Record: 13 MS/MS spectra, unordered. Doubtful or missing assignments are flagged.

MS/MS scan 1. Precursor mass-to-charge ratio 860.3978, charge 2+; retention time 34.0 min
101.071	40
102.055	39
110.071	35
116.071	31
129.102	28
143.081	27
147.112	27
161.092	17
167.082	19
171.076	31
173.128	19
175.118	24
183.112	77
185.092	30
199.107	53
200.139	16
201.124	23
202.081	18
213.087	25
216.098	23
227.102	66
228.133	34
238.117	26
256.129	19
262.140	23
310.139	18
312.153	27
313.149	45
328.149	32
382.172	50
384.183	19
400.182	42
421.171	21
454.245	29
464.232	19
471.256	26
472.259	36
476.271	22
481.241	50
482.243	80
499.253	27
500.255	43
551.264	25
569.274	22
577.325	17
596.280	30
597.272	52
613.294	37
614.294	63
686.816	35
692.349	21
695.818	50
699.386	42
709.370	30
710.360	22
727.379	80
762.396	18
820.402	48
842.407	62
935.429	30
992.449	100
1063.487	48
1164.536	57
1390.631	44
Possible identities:
1. VTEPETAGN(deam)NETTLDK - high, 95%
Molecular formula: C70H114N18O32
Precursor mass error: -2.1 ppm
Cleavages seen: 10 of 15
From protein: Nuclear pore complex protein Nup88 (mbo, Q9GYU8)
Position in protein: 212-227
Fragment matches: imm E = 102.055; y1-H2O = 129.102; y1 = 147.112; a2 = 173.128; b2-H2O = 183.112; b2 = 201.124; y2 = 262.140; int(TEP-H2O) = 310.139; b3-H2O = 312.153; int(TEP) = 328.149; y4 = 476.271; y13-H2O^2 = 686.816; y13^2 = 695.818; y7 = 820.402; y8 = 935.429; y9 = 992.449; y10 = 1063.487; y11 = 1164.536; y13 = 1390.631

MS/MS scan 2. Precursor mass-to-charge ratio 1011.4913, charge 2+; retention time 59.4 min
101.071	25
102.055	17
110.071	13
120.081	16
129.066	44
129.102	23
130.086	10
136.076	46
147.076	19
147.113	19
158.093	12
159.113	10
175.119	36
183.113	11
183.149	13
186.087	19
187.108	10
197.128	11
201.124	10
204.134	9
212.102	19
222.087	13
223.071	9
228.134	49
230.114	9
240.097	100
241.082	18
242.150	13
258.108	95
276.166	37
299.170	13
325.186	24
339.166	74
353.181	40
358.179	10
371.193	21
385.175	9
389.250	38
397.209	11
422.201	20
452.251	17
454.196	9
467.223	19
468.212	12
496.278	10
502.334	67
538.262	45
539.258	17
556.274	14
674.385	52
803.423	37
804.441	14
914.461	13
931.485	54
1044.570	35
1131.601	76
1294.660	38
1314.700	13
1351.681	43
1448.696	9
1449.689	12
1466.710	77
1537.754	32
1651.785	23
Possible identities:
1. EQLNAN(deam)GYSLQEGDIITR - very high, 99%
Molecular formula: C85H136N24O33
Precursor mass error: -1.0 ppm
Cleavages seen: 15 of 17
Fragment matches: imm Q = 101.071; a1 = 102.055; imm Y = 136.076; y1-NH3 = 158.093; y1 = 175.119; int(SL-H2O) = 183.113; int(NA) = 186.087; int(SL) = 201.124; int(LN) = 228.134; a2 = 230.114; b2-H2O = 240.097; b2-NH3 = 241.082; int(QL) = 242.150; b2 = 258.108; y2 = 276.166; int(LNA) = 299.170; b3-H2O = 353.181; b3 = 371.193; y3 = 389.250; b4-H2O = 467.223; b4-NH3 = 468.212; y4 = 502.334; b5-H2O = 538.262; b5 = 556.274; y6 = 674.385; y7 = 803.423; y8-NH3 = 914.461; y8 = 931.485; y9 = 1044.570; y10 = 1131.601; y11 = 1294.660; y12 = 1351.681; y13-H2O = 1448.696; y13-NH3 = 1449.689; y13 = 1466.710; y14 = 1537.754; y15 = 1651.785

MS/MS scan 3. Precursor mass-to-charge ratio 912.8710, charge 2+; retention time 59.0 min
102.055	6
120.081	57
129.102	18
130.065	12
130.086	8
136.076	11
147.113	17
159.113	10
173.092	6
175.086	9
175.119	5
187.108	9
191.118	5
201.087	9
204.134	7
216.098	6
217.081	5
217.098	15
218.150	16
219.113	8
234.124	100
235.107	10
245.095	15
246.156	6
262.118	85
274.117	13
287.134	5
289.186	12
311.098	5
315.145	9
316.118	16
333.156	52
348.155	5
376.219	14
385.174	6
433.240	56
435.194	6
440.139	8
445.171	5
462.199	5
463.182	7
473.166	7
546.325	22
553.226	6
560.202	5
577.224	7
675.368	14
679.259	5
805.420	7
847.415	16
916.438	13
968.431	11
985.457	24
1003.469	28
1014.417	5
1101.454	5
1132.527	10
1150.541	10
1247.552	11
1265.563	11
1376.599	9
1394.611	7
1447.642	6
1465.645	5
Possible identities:
1. NFAEDFSS(ph)GDEIGSAAK - very high, 98%
Molecular formula: C74H110N19O33P
Precursor mass error: +1.3 ppm
Cleavages seen: 14 of 16
From protein: Epidermal growth factor receptor pathway substrate clone 15, isoform A (Eps-15, Q9W111)
Position in protein: 1019-1035
Fragment matches: imm E = 102.055; imm F = 120.081; y1-H2O = 129.102; y1-NH3 = 130.086; y1 = 147.113; int(AE-CO) = 173.092; int(FA-CO) = 191.118; int(AE) = 201.087; int(GSA) = 216.098; int(FS-H2O) = 217.098; y2 = 218.150; int(FA) = 219.113; a2 = 234.124; int(FS) = 235.107; b2-NH3 = 245.095; b2 = 262.118; int(GSAA) = 287.134; y3 = 289.186; b3-H2O = 315.145; b3 = 333.156; int(FAE) = 348.155; y4 = 376.219; y5 = 433.240; b4-NH3 = 445.171; b4 = 462.199; int(FAED) = 463.182; y6 = 546.325; b5-NH3 = 560.202; b5 = 577.224; y7 = 675.368; y9 = 847.415; y10-H3PO4 = 916.438; y11-H3PO4 = 1003.469; y10 = 1014.417; y11 = 1101.454; y12-H3PO4 = 1150.541; y13-H3PO4 = 1265.563; y14-H3PO4 = 1394.611; y15-H3PO4 = 1465.645

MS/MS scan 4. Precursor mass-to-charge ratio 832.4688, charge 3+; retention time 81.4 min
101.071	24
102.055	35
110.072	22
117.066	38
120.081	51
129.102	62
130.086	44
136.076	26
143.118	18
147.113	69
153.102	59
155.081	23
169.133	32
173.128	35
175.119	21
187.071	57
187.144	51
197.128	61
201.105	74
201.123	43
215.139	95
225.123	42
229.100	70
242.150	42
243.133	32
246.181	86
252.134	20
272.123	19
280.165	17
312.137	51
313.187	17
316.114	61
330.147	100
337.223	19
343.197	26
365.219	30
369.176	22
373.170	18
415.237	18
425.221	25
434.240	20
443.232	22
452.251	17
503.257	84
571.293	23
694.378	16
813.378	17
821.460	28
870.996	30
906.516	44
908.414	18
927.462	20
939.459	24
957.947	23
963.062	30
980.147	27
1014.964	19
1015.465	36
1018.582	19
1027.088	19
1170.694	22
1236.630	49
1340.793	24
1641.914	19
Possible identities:
1. PMTIQLAVSDVAVLTRPVAATDVK - high, 90%
Molecular formula: C110H191N29O34S
Precursor mass error: +0.7 ppm
Cleavages seen: 11 of 23
From protein: LD24793p (Ref1, Q9V3E7)
Position in protein: 178-201
Fragment matches: imm Q = 101.071; y1-H2O = 129.102; y1-NH3 = 130.086; y1 = 147.113; a2 = 201.105; b2 = 229.100; int(VAA) = 242.150; y2 = 246.181; b3-H2O = 312.137; int(QLA) = 313.187; b3 = 330.147; y3-H2O = 343.197; int(AVSD) = 373.170; a4 = 415.237; b4-H2O = 425.221; b4 = 443.232; b5 = 571.293; y16^2 = 821.460; y17^2 = 870.996; y18^2 = 906.516; y19^2 = 963.062; y20-NH3^2 = 1018.582; y20^2 = 1027.088; y11 = 1170.694; y13 = 1340.793; y16 = 1641.914

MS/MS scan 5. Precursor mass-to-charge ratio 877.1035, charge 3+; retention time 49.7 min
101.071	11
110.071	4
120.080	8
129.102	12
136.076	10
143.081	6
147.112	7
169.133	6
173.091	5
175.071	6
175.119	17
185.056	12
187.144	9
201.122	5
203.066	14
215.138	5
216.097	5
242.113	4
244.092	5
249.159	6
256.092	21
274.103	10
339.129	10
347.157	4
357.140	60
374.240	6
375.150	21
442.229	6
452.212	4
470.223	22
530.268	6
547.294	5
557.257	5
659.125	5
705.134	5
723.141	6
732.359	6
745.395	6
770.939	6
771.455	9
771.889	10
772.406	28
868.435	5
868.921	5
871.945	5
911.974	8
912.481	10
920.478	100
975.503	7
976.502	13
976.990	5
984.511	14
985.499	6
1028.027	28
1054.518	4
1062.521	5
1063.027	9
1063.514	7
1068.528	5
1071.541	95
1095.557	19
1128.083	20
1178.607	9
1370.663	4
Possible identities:
1. N(deam)SATISSQPTVYQRPPEPQPQFR - very high, 99%
Molecular formula: C115H177N33O38
Precursor mass error: -1.7 ppm
Cleavages seen: 13 of 22
From protein: BcDNA.LD23634 (BcDNA.LD23634, Q9V3Y5)
Position in protein: 35-57
Fragment matches: imm Q = 101.071; imm F = 120.080; imm Y = 136.076; int(AT) = 173.091; a2 = 175.071; y1 = 175.119; b2-H2O = 185.056; int(TI-CO) = 187.144; int(IS) = 201.122; b2 = 203.066; int(TI) = 215.138; int(SQ) = 216.097; b3-H2O = 256.092; b3 = 274.103; a4 = 347.157; b4-H2O = 357.140; b4 = 375.150; y7-H2O^2 = 442.229; int(PEPQ) = 452.212; b5-H2O = 470.223; y4-NH3 = 530.268; y4 = 547.294; b6-H2O = 557.257; int(PTVYQR) = 745.395; y12^2 = 771.889; y6 = 772.406; y14^2 = 871.945; y15-NH3^2 = 911.974; y15-NH3^2 isotope = 912.481; y15^2 = 920.478; y16-H2O^2 = 975.503; y16^2 = 984.511; y17^2 = 1028.027; y18-NH3^2 = 1063.027; y18^2 = 1071.541; y9 = 1095.557; y19^2 = 1128.083; y20^2 = 1178.607

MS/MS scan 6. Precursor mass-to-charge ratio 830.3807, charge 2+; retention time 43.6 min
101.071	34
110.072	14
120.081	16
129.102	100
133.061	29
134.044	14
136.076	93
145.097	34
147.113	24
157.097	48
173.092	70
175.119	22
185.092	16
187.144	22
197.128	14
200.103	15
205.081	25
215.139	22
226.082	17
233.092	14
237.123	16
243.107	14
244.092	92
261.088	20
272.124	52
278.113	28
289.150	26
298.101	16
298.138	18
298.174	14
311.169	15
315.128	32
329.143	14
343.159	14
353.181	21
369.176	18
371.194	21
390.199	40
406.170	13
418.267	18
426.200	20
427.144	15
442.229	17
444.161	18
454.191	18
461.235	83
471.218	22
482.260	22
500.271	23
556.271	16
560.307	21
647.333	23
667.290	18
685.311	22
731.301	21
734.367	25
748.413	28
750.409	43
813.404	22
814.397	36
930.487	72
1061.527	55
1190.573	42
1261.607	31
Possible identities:
1. GVDQ(-nh3)AEM(ox)VPSSVANEK - low, 60%
Fragment matches: a2 = 129.102; y1 = 147.113; b2 = 157.097; b3 = 272.124; int(DQ(-nh3)A) = 298.101; int(ANE) = 315.128; int(VPSS) = 371.194; y3 = 390.199; a5 = 426.200; int(DQ(-nh3)AE) = 427.144; int(PSSVA) = 442.229; b5 = 454.191; y4 = 461.235; int(PSSVAN) = 556.271; y5 = 560.307; y6 = 647.333; y7 = 734.367; y8-H2O = 813.404; y8-NH3 = 814.397; y9 = 930.487

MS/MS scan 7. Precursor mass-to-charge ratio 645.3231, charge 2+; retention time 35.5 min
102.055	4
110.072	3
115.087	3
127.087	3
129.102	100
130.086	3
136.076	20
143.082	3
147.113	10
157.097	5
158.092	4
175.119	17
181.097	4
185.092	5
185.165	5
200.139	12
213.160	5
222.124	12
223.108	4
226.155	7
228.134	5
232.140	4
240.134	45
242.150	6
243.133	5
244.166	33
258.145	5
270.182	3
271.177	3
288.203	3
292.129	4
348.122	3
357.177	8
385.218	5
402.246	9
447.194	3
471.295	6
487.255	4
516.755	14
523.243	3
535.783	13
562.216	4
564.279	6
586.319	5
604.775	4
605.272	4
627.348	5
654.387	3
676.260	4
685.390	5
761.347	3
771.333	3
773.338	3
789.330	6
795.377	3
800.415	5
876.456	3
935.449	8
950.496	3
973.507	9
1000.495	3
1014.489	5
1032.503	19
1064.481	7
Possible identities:
1. EKPSM(diox)VDNLPK - high, 90%
Molecular formula: C54H92N14O20S
Precursor mass error: -1.3 ppm
Cleavages seen: 7 of 10
From protein: FACT complex subunit spt16 (dre4, Q8IRG6)
Position in protein: 337-347
Fragment matches: a1 = 102.055; y1-H2O = 129.102; y1-NH3 = 130.086; y1 = 147.113; y2-H2O = 226.155; b2-H2O = 240.134; y2 = 244.166; b2 = 258.145; int(PSM(diox)) = 348.122; int(PSM(diox)V) = 447.194; y4 = 471.295; y9^2 = 516.755; int(PSM(diox)VD) = 562.216; y5 = 586.319; int(PSM(diox)VDN) = 676.260; y6 = 685.390; y8 = 935.449; y9-H2O = 1014.489; y9 = 1032.503

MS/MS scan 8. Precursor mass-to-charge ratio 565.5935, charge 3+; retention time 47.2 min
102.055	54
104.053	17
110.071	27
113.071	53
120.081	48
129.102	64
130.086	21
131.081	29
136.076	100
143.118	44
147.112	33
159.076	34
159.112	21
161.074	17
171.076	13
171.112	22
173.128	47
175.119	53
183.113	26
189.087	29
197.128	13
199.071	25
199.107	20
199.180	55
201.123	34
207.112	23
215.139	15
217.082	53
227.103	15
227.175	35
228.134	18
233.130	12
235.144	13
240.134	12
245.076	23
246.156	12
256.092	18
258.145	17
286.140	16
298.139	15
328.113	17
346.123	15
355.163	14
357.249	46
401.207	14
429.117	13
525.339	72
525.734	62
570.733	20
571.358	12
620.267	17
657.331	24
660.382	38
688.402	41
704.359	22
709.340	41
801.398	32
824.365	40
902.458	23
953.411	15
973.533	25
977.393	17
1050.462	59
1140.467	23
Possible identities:
1. LSEESVPEN(deam)SHYFR - high, 90%
Molecular formula: C74H107N19O27
Precursor mass error: +0.2 ppm
Cleavages seen: 6 of 13
Fragment matches: imm E = 102.055; imm H = 110.071; imm F = 120.081; imm Y = 136.076; a2 = 173.128; y1 = 175.119; b2-H2O = 183.113; b2 = 201.123; int(SEE-H2O) = 328.113; int(SEE) = 346.123; y8^2 = 525.734; y5 = 709.340; y6 = 824.365; y7 = 953.411; y8 = 1050.462

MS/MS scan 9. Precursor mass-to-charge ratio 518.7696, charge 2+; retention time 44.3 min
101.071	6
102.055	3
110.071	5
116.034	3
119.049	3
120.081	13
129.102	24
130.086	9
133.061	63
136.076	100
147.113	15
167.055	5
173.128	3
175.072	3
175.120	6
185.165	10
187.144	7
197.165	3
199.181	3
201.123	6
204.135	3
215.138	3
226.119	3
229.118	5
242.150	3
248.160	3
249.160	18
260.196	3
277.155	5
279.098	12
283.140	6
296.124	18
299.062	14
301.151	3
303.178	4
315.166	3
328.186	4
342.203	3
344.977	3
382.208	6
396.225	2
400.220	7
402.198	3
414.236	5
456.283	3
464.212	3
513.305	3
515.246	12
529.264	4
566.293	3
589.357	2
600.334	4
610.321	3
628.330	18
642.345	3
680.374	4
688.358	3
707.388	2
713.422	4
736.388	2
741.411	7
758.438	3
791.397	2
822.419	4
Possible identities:
1. GDKVDILYN - very high, 99%
Molecular formula: C46H73N11O16
Precursor mass error: +0.9 ppm
Cleavages seen: 6 of 8
From protein: FACT complex subunit spt16 (dre4, Q8IRG6)
Position in protein: 700-708
Fragment matches: y1-NH3 = 116.034; y1 = 133.061; imm Y = 136.076; int(DI-CO) = 201.123; int(DI) = 229.118; int(LY-CO) = 249.160; int(LY) = 277.155; y2-NH3 = 279.098; b3-H2O = 283.140; y2 = 296.124; b3 = 301.151; int(VDI) = 328.186; int(DIL) = 342.203; b4-H2O = 382.208; b4 = 400.220; int(KVDI) = 456.283; b5 = 515.246; a6 = 600.334; b6-H2O = 610.321; b6 = 628.330; a7 = 713.422; y6 = 736.388; b7 = 741.411

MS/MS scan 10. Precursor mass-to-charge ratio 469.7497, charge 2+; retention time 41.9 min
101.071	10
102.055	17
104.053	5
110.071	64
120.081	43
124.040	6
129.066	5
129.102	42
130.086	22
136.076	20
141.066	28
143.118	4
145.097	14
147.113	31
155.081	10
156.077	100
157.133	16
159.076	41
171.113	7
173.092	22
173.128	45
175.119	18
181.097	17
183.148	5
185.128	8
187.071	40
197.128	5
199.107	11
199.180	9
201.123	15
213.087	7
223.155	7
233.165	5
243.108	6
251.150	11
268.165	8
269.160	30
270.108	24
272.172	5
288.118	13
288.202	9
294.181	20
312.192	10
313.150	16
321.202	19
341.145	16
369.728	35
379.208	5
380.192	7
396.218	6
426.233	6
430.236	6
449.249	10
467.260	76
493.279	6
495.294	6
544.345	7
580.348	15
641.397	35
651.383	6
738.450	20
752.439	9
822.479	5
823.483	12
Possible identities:
1. GETALPTLH - very high, 99%
Molecular formula: C41H67N11O14
Precursor mass error: -2.2 ppm
Cleavages seen: 6 of 8
From protein: RE68879p (Dmel\CG17168, Q9W5Q1)
Position in protein: 288-296
Fragment matches: imm E = 102.055; imm H = 110.071; y1 = 156.077; a2 = 159.076; b2 = 187.071; y2-H2O = 251.150; y2 = 269.160; b3-H2O = 270.108; b3 = 288.118; int(LPT-H2O) = 294.181; int(LPT) = 312.192; b4-H2O = 341.145; y4-H2O = 449.249; y4 = 467.260; y5 = 580.348; y6 = 651.383

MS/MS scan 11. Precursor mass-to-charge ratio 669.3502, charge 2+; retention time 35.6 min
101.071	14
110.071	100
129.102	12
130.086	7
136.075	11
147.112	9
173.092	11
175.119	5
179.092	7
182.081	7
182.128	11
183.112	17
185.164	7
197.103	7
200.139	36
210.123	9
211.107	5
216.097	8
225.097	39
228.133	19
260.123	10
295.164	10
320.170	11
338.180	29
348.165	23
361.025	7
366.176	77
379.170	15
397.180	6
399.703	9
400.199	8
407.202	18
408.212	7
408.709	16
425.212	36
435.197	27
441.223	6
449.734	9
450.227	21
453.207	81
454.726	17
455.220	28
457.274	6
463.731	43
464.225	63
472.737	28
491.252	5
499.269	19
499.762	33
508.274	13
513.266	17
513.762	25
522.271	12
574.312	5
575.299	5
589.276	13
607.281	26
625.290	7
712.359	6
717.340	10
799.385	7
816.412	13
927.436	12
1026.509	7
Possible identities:
1. QVVQHHSQVIY - very high, 98%
Molecular formula: C60H92N18O17
Precursor mass error: -2.2 ppm
Cleavages seen: 5 of 10
From protein: Small ribosomal subunit protein eS25 (RpS25, P48588)
Position in protein: 98-108
Fragment matches: a1 = 101.071; imm H = 110.071; imm Y = 136.075; y1 = 182.081; int(HS-CO) = 197.103; a2 = 200.139; b2-H2O = 210.123; b2-NH3 = 211.107; int(SQ) = 216.097; int(HS) = 225.097; b2 = 228.133; y2 = 295.164; b7-H2O^2 = 399.703; b7-NH3^2 = 400.199; b7^2 = 408.709; b8-H2O^2 = 463.731; b8-NH3^2 = 464.225; b8^2 = 472.737; b9-H2O^2 = 513.266; b9-NH3^2 = 513.762; b9^2 = 522.271; b5-H2O = 574.312; b7-NH3 = 799.385; b7 = 816.412; b8-NH3 = 927.436; b9-NH3 = 1026.509

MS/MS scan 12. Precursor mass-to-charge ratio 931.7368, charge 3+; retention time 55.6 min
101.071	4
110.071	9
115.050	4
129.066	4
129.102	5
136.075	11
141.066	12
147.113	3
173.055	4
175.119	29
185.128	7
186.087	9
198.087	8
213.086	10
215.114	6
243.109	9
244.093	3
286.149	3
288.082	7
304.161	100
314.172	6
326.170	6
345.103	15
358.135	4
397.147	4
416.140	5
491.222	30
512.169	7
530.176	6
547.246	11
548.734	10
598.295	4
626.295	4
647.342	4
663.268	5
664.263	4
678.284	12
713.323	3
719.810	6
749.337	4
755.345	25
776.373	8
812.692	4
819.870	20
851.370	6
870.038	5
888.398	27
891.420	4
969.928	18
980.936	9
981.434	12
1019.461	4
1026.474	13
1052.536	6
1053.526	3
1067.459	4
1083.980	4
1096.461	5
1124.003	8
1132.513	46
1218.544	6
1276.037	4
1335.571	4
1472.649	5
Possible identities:
1. GGAGN(deam)GDPDLYHSLINDDYRDQDER - very high, 98%
Molecular formula: C115H169N35O47
Precursor mass error: -0.9 ppm
Cleavages seen: 17 of 24
From protein: FI21118p1 (Dmel\CG4887, Q9VPY4)
Position in protein: 77-101
Fragment matches: imm Q = 101.071; imm H = 110.071; b2 = 115.050; int(GA) = 129.066; imm Y = 136.075; int(GN(deam)) = 173.055; y1 = 175.119; b3 = 186.087; int(DP) = 213.086; a4 = 215.114; b4 = 243.109; int(DQ) = 244.093; y2-H2O = 286.149; int(N(deam)GD) = 288.082; y2 = 304.161; int(PDL) = 326.170; int(NDD) = 345.103; b5 = 358.135; b6-H2O = 397.147; y7^2 = 491.222; b7-H2O = 512.169; b7 = 530.176; y4 = 547.246; y8^2 = 548.734; int(PDLYH) = 626.295; y10^2 = 663.268; int(PDLYHS) = 713.323; y11^2 = 719.810; y13^2 = 819.870; y22^3 = 870.038; y14^2 = 888.398; y15^2 = 969.928; y7 = 981.434; y16^2 = 1026.474; y17^2 = 1083.980; y8 = 1096.461; y18^2 = 1132.513; y20^2 = 1218.544; y21^2 = 1276.037

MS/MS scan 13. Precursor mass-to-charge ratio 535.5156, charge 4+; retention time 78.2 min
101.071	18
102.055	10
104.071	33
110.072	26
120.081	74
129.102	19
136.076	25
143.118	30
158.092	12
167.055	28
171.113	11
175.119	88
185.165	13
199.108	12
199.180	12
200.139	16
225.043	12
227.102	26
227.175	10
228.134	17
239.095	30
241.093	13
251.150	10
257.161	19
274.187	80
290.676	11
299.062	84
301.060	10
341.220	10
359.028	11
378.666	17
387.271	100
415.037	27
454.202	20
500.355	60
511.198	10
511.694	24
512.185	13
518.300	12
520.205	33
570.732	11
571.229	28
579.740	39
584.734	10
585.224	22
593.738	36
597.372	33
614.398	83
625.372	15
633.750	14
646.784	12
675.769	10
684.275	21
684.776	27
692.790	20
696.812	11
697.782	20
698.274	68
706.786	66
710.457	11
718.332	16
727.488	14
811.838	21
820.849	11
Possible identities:
1. QTQNITEEGFPEINLLVR + a calcium ion in place of two protons (+37.947 Da) (site open) - low, 40%
Fragment matches: a1 = 101.071; imm E = 102.055; imm F = 120.081; y1-NH3 = 158.092; y1 = 175.119; y2-NH3 = 257.161; y2 = 274.187; int(INL) = 341.220; y3 = 387.271; b4-H2O = 454.202; y4 = 500.355; y5-NH3 = 597.372; y5 = 614.398; y6-NH3 = 710.457; y6 = 727.488

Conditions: The biological material was derived from Drosophila melanogaster. Proteolysis was carried out with trypsin. Acquired on Q Exactive with HCD.